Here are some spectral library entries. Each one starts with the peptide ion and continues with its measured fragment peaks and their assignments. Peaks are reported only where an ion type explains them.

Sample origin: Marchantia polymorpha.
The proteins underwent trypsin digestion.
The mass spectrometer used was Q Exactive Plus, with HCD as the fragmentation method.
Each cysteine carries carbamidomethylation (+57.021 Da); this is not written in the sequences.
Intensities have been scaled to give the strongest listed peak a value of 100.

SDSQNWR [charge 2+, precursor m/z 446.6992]
101.07	11	imm Q
112.09	4	imm R-17
158.09	5	y1-17
175.07	51	a2
175.12	47	y1
185.06	6	b2-18
203.07	58	b2
272.09	5	b3-18
293.64	4	y4-17(2+)
302.15	3	y4(2+)
330.14	5	int SQN
336.66	3	y5-18(2+)
337.16	6	y5-17(2+)
344.17	6	y2-17
345.67	4	y5(2+)
361.20	23	y2
394.18	5	y6-18(2+)
437.69	3	parent-18(2+)
458.21	7	y3-17
475.24	57	y3
586.28	17	y4-17
603.30	27	y4
672.32	4	y5-18
673.31	12	y5-17
690.33	100	y5
787.34	3	y6-18
805.36	14	y6
Confidence: 99%

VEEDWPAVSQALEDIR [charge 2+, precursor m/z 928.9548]
102.06	2	imm E
143.12	10	int AV-28
159.09	9	imm W
169.10	3	int PA
171.11	21	int AV
175.12	7	y1
201.12	11	a2
229.12	19	b2
245.08	2	int ED
268.17	2	int PAV
288.20	16	y2
302.11	5	int DW
356.11	3	int EED-18
358.16	6	b3
374.12	4	int EED
403.23	3	y3
431.16	4	int EDW
454.24	6	int WPAV
473.19	15	b4
532.27	4	y4
560.20	3	int EEDW
599.82	12	y11(2+)
631.27	14	a5
645.36	2	y5
659.26	9	b5
692.86	7	y12(2+)
716.40	4	y6
844.45	4	y7
931.48	25	y8
1030.54	9	y9
1101.59	10	y10
1198.64	100	y11
1384.71	7	y12
1499.74	3	y13
Confidence: 99%

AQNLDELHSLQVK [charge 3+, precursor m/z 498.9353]
101.07	19	imm Q
102.06	23	imm E
110.07	39	imm H
129.10	45	y1-18
130.09	27	y1-17
147.11	64	y1
172.11	9	a2
173.13	54	int SL-28
183.08	94	b2-17
183.11	15	int SL-18
200.10	100	b2
200.14	87	int NL-28
201.12	15	int SL
228.13	37	int NL
229.12	9	int LD
245.08	18	int DE
246.18	31	y2
297.12	6	b3-17
314.14	9	b3
329.18	7	int SLQ
341.22	6	int LQV
343.16	9	int NLD
356.21	36	y6(2+)
358.16	16	int LDE
374.24	12	y3
412.75	21	y7(2+)
466.24	6	int HSLQ
468.27	28	y8-18(2+)
472.20	18	int NLDE
477.27	21	y8(2+)
487.32	14	y4
525.78	7	y9-18(2+)
534.79	60	y9(2+)
574.35	56	y5
582.33	6	y10-18(2+)
591.33	50	y10(2+)
639.34	6	y11-18(2+)
639.84	19	y11-17(2+)
648.35	62	y11(2+)
703.87	45	y12-17(2+)
711.41	68	y6
824.50	20	y7
953.53	15	y8
1068.57	49	y9
Confidence: 99%

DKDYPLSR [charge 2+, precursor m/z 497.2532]
112.09	3	imm R-17
136.08	19	imm Y
158.09	3	y1-17
175.12	22	y1
183.11	4	int LS-18
201.12	10	int LS
226.12	34	b2-18
227.10	7	b2-17
236.65	3	y4(2+)
244.13	19	b2
245.13	4	y2-17
341.14	15	b3-18
342.13	4	b3-17
359.16	25	b3
375.23	4	y3
431.23	8	y7-17(2+)
439.74	18	y7(2+)
454.28	3	y4-18
455.26	8	y4-17
472.29	88	y4
488.25	6	parent-18(2+)
488.74	7	parent-17(2+)
494.22	6	a4
522.22	8	b4
618.32	4	y5-17
635.35	78	y5
732.36	5	b6
750.38	100	y6
Confidence: 99%